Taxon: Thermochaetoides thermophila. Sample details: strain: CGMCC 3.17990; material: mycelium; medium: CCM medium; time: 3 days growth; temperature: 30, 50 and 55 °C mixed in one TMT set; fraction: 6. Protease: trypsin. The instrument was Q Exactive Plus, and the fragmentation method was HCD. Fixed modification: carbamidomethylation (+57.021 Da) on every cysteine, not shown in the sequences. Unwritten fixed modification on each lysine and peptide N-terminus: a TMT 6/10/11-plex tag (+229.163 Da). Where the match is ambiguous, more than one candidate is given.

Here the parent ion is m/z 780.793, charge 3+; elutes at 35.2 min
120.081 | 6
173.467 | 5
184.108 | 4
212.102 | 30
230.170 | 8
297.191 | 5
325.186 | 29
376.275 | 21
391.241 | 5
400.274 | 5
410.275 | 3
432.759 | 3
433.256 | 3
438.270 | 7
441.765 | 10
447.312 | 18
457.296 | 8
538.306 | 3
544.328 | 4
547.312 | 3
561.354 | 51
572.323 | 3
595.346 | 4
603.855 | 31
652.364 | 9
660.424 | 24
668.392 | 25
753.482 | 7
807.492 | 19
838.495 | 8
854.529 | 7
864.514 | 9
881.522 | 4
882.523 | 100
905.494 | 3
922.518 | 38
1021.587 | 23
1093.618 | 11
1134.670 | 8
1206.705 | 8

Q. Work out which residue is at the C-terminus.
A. Lysine, symbol K.

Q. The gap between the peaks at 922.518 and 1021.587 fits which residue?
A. Gap: 99.069 | Match: valine (V) | Residue mass: 99.068

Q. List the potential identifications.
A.
* GLGPNLTPNLLVDFVNAK, probability 0.99

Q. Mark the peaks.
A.
y1 +K 376.275
y2 +A 447.312
y3 +N 561.354
y4 +V 660.424
y5 +F 807.492
y6 +D 922.518
y7 +V 1021.587
y8 +L 1134.670
b2 +GL 400.274
b3 +G 457.296
b5 +PN 668.392
b7 +LT 882.523
b9 +PN 1093.618
b10 +L 1206.705
y3-NH3 544.328
y6-NH3 905.494
b7-H2O 864.514
a7 854.529
int. PN-CO 184.108
int. PN 212.102
int. PNL 325.186
int. PNLL 438.270
int. PNLLVD 652.364
imm(F) 120.081
intact tag 230.170

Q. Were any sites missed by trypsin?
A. No, none.

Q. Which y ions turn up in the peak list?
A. y1, y2, y3, y4, y5, y6, y7 and y8.

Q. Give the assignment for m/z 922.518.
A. At m/z 922.518: y6, corresponding to the last 6 residues (DFVNAK), charge 1+.

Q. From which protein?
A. Dolichyl-diphosphooligosaccharide--protein glycosyltransferase subunit WBP1 (CTHT_0008130, G0RZZ1, Chaetomium thermophilum), residues 91 to 108.